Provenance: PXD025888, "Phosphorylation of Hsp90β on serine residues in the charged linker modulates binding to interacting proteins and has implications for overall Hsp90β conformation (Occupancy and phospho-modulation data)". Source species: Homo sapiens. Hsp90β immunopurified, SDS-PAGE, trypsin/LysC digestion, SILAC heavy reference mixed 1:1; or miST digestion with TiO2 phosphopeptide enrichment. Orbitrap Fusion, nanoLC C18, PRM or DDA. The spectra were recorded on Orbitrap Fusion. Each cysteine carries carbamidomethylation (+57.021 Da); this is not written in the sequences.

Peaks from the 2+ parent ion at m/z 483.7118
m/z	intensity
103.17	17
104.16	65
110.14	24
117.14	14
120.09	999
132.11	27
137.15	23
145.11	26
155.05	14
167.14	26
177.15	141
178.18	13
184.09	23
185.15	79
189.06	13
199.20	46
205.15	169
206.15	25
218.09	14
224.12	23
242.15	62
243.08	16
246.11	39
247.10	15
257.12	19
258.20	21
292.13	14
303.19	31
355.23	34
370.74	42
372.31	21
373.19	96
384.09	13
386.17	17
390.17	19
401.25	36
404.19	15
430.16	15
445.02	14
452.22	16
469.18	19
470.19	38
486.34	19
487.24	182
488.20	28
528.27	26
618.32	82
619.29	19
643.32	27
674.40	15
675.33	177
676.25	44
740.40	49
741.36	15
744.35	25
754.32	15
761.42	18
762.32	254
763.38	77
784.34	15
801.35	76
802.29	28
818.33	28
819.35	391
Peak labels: [(242.15, "y2 +GR[Label:13C(6)15N(4)]"), (373.19, "y3 +M"), (487.24, "y4 +N"), (762.32, "y7 +SGM"), (819.35, "y8 +G"), (292.13, "b3 +FGS"), (470.19, "y4-NH3"), (801.35, "y8-H2O")]
Peptide: FGSGMNMGR[Label:13C(6)15N(4)] (confidence 0.99)
Protein: Heterogeneous nuclear ribonucleoprotein M (HNRNPM, P52272); Species: Homo sapiens; Observed mass: 965.409 Da